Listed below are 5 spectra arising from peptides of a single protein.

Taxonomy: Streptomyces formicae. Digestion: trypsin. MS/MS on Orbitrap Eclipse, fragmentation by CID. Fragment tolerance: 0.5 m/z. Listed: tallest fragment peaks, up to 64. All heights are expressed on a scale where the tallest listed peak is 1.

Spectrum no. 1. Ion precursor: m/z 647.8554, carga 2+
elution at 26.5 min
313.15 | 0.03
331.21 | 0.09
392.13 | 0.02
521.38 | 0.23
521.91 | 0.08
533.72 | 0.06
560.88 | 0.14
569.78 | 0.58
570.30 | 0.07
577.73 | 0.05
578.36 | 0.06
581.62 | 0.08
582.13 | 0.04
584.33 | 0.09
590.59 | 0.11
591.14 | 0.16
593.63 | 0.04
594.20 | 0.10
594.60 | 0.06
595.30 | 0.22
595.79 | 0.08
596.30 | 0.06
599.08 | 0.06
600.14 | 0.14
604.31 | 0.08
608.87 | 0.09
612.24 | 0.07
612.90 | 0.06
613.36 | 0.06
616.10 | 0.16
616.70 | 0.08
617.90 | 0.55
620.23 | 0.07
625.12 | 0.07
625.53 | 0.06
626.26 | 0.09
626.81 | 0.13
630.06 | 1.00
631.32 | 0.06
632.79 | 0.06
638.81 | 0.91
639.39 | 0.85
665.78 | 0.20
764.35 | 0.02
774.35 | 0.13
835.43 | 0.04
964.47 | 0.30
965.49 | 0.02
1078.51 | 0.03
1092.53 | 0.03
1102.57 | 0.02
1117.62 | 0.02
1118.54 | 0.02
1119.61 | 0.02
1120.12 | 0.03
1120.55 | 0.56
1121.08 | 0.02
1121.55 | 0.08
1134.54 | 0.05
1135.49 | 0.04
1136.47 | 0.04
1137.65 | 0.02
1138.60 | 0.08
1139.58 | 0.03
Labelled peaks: y_2 = 331.21; y_7 = 774.35; b_1 = 392.13; b_2 = 521.38; b_3 = 578.36; b_5 = 764.35; b_6 = 835.43; b_7 = 964.47; b_8 = 1120.55; b_8^2+ = 560.88; y_2-H2O = 313.15; y_5-H2O = 612.24; b_8-H2O = 1102.57; a_8 = 1092.53; p-H2O^2+ = 638.81; b_7 iso1 = 965.49
Proposed peptide: (tmtpro)-SEGSVAERR, probability 99%

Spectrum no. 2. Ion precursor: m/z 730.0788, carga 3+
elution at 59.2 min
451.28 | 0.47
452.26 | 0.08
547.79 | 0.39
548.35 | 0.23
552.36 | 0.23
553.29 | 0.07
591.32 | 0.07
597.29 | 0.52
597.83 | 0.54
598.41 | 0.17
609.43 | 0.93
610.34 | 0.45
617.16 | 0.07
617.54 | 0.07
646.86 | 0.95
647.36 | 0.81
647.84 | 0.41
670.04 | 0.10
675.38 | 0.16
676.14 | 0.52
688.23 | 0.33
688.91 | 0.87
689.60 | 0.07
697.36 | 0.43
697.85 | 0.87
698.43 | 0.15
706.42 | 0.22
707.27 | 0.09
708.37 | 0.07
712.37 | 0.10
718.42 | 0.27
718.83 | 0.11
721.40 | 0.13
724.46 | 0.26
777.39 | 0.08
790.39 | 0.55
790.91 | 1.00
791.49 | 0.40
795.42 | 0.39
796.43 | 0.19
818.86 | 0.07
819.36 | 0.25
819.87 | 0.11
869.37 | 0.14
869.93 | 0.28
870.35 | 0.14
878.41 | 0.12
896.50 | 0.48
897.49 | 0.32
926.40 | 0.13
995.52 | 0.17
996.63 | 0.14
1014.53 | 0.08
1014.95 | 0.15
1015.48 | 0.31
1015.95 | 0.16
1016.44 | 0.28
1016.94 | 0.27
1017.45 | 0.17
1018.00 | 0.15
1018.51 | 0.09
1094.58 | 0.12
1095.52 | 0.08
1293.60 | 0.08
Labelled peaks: y_1 = 451.28; y_2 = 552.36; y_3 = 609.43; y_6 = 896.50; y_7 = 995.52; b_9^2+ = 597.83; b_10^2+ = 646.86; b_13^2+ = 790.91; b_14^2+ = 819.36; b_15^2+ = 869.93; y_3-H2O = 591.32; y_4-H2O = 706.42; y_6-H2O = 878.41; y_8^2+ or b_8^2+ = 547.79; y_11^2+ or b_11^2+ = 697.36; y_5 or b_5 = 795.42; y_8 or b_8 = 1094.58; y_1 iso1 = 452.26; y_2 iso1 = 553.29; y_3 iso1 = 610.34; y_4-H2O iso1 = 707.27; y_6 iso1 = 897.49
Proposed peptide: (tmtpro)-RGGGYAVEVVTADGTK(tmtpro), probability 99%

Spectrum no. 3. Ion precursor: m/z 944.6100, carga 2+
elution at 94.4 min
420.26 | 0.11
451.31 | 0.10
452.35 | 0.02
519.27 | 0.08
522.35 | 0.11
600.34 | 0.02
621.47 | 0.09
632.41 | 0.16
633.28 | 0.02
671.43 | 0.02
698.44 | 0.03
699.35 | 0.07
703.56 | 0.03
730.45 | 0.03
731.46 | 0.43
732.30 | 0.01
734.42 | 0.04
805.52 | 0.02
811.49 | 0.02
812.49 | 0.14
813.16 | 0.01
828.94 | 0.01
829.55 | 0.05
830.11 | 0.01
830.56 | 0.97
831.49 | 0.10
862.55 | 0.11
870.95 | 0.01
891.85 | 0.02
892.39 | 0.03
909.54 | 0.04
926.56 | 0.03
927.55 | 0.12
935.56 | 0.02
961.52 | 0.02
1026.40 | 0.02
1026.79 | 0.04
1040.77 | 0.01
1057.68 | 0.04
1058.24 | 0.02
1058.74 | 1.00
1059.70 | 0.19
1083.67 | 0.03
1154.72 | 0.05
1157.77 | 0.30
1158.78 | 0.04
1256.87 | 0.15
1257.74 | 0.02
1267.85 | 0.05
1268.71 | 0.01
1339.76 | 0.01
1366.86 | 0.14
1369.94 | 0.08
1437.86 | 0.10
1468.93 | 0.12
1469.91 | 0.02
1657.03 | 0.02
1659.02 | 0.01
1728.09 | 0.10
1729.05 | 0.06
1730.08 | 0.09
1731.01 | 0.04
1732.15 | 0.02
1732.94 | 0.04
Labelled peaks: y_1 = 451.31; y_2 = 522.35; y_3 = 621.47; y_4 = 734.42; y_5 = 805.52; y_6 = 862.55; y_7 = 961.52; y_8 = 1058.74; y_9 = 1157.77; y_10 = 1256.87; y_11 = 1369.94; y_12 = 1468.93; b_1 = 420.26; b_2 = 519.27; b_3 = 632.41; b_4 = 731.46; b_5 = 830.56; b_6 = 927.55; b_7 = 1026.79; b_8 = 1083.67; b_9 = 1154.72; b_10 = 1267.85; b_11 = 1366.86; b_12 = 1437.86; b_5-H2O = 812.49; b_6-H2O = 909.54; a_4 = 703.56; y_1 iso1 = 452.35; b_3 iso1 = 633.28; b_4 iso1 = 732.30; b_5 iso1 = 831.49; y_8 iso1 = 1059.70; y_9 iso1 = 1158.78; y_10 iso1 = 1257.74; b_10 iso1 = 1268.71; y_12 iso1 = 1469.91
Proposed peptide: (tmtpro)-DVLVVPVGALVAK(tmtpro), probability 99%

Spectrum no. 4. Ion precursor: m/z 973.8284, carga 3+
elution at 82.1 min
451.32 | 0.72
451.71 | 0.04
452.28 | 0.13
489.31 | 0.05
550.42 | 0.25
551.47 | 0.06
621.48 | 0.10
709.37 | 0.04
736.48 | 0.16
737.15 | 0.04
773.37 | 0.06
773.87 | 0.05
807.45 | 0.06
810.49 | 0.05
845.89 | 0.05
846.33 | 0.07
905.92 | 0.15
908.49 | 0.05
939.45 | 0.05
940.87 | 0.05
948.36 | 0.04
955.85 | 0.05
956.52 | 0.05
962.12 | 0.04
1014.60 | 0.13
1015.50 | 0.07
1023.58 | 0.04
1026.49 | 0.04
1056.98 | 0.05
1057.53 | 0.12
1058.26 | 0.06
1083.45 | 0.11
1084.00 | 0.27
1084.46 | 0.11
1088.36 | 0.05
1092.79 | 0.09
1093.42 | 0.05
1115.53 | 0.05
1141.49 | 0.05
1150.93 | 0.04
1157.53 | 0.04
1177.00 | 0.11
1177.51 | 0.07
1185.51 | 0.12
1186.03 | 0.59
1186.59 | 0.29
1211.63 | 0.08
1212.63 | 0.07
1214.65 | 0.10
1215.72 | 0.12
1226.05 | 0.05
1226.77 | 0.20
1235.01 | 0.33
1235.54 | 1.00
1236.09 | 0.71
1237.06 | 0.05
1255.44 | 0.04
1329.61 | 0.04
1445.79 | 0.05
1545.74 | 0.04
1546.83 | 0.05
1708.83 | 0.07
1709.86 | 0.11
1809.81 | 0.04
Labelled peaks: y_1 = 451.32; y_2 = 550.42; y_3 = 621.48; y_4 = 736.48; y_5 = 807.45; y_6 = 908.49; y_7 = 1023.58; y_9 = 1211.63; b_2 = 489.31; b_4 = 709.37; b_5 = 810.49; b_7 = 1014.60; b_8 = 1115.53; b_9 = 1214.65; b_10 = 1329.61; b_12 = 1545.74; b_12^2+ = 773.37; b_13 = 1708.83; b_14 = 1809.81; b_14^2+ = 905.92; b_17^2+ = 1056.98; b_18^2+ = 1092.79; b_20^2+ = 1186.03; b_21^2+ = 1235.54; b_13-H2O^2+ = 845.89; b_18-H2O^2+ = 1083.45; b_20-H2O^2+ or b_20-NH3^2+ = 1177.00; y_2 iso1 = 551.47; b_7 iso1 = 1015.50; y_9 iso1 = 1212.63; b_12 iso1 = 1546.83
Proposed peptide: (tmtpro)-ALGYTGFTVDDTYTSDTADAVK(tmtpro), probability 99%

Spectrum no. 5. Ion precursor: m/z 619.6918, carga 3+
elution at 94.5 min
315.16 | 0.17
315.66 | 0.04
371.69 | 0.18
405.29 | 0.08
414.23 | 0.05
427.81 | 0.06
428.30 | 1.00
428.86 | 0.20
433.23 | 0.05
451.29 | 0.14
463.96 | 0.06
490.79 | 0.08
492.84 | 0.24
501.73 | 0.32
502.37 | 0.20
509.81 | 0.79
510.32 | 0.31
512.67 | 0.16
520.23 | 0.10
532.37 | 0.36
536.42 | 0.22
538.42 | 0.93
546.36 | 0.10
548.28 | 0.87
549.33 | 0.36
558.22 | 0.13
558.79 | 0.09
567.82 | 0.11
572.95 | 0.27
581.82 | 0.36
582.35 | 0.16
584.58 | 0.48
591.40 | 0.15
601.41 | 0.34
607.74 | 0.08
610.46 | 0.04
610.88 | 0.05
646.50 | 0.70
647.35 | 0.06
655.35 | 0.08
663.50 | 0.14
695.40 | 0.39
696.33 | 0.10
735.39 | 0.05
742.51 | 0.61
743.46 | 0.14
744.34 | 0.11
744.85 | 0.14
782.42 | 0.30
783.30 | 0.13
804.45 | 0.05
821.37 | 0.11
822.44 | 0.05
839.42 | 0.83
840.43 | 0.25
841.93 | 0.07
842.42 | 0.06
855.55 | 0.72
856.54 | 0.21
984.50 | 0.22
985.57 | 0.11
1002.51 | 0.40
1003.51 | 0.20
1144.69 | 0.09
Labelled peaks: y_3 = 451.29; y_4 = 548.28; y_5 = 695.40; y_6 = 782.42; y_7 = 839.42; y_8 = 1002.51; y_8^2+ = 501.73; y_9^2+ = 558.22; y_11^2+ = 663.50; b_2 = 532.37; b_3^2+ = 315.16; b_4 = 742.51; b_5 = 855.55; b_6^2+ = 509.81; b_7^2+ = 538.42; b_8^2+ = 581.82; b_9^2+ = 655.35; b_12^2+ = 841.93; y_8-H2O = 984.50; y_8-H2O^2+ = 492.84; b_8-H2O = 1144.69; b_8-H2O^2+ = 572.95; b_9-H2O^2+ = 646.50; a_1 = 405.29; a_3 = 601.41; y_4 iso1 = 549.33; y_5 iso1 = 696.33; b_4 iso1 = 743.46; y_6 iso1 = 783.30; y_7 iso1 = 840.43; b_5 iso1 = 856.54; y_8-H2O iso1 = 985.57; y_8 iso1 = 1003.51
Proposed peptide: (tmtpro)-QVPLLYGSFPLYR, probability 99%

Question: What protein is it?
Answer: Peptidoglycan binding domain 1 (KY5_7458, A0A291QLT2).

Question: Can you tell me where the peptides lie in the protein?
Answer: SEGSVAERR (53-61), QVPLLYGSFPLYR (233-245), ALGYTGFTVDDTYTSDTADAVK (265-286), DVLVVPVGALVAK (437-449), RGGGYAVEVVTADGTK (450-465).

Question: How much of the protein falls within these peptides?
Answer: They cover 15% of the protein, 73 of its 496 residues.